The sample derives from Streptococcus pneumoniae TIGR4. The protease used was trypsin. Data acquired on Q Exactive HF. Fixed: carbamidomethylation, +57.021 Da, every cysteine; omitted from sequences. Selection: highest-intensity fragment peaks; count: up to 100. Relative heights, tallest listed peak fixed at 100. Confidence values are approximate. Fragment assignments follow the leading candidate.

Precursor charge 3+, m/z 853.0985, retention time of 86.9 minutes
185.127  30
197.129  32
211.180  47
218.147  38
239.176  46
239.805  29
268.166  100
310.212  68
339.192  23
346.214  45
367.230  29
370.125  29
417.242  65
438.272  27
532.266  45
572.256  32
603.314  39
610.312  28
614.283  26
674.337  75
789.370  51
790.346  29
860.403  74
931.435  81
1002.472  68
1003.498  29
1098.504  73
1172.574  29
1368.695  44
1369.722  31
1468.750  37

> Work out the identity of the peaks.
b2+ (185.127); y2+ (218.147); int. PVAV (367.230); y5+ (417.242); y6+ (532.266); b5+ (572.256); y7+ (603.314); y8+ (674.337); y9+ (789.370); y10+ (860.403); y11+ (931.435); y12+ (1002.472); y14+ (1172.574); y16+ (1368.695)

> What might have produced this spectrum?
AIEEEFGVTAAAPVAVAAADAADAGAAK
Confidence: 0.99
Next best: none in contention

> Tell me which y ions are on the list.
y2, y5, y6, y7, y8, y9, y10, y11, y12, y14 and y16.

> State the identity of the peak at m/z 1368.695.
m/z 1368.695: y16+, the last 16 residues (PVAVAAADAADAGAAK), charge 1+.

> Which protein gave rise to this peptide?
Large ribosomal subunit protein bL12 (rplL, P0A471), residues 26 to 53.

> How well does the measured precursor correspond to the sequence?
Theoretical m/z = 853.0975, thus error = +1.1 ppm.